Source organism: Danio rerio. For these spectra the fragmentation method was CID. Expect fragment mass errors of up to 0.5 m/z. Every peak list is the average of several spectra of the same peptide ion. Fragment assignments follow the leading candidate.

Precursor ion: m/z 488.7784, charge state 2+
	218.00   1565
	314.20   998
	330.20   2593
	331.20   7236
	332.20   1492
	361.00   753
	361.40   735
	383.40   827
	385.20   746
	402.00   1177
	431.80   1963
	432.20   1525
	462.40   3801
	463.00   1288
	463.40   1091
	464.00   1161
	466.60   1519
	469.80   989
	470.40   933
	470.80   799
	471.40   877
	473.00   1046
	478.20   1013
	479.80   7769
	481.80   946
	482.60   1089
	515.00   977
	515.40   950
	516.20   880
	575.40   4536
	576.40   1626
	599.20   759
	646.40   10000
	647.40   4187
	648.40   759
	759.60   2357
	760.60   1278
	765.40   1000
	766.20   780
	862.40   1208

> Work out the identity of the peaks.
361.40  y3
462.40  y4
575.40  y5
646.40  y6
759.60  y7
218.00  b2
331.20  b3
515.40  b5
385.20  b4-NH3
479.80  parent-H2O 2+
576.40  y5 isotope
647.40  y6 isotope
760.60  y7 isotope

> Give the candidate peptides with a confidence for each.
C[Carbamidomethyl]GLAITTIK
Certainty: firm